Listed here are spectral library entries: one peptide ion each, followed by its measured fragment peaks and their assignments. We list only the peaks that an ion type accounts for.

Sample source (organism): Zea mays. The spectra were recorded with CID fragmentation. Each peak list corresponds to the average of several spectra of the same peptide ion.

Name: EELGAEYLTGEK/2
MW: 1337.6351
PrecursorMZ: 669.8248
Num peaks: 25
231.093 5 a2
241.076 8 b2-H2O
259.087 13 b2
333.171 5 y3
354.162 16 b3-H2O
372.169 5 b3
411.177 8 b4-H2O
434.223 16 y4
482.218 19 b5-H2O
500.227 6 b5
540.773 33 y10^2
547.300 11 y5
611.253 16 b6-H2O
629.270 3 b6
660.813 9 precursor-H2O^2
661.295 4 precursor-NH3^2
710.360 38 y6
774.317 6 b7-H2O
839.402 55 y7
887.398 4 b8-H2O
905.407 3 b8
910.440 22 y8
949.442 3 y9-H2O
967.456 100 y9
1080.538 43 y10
Confidence in the match: 0.99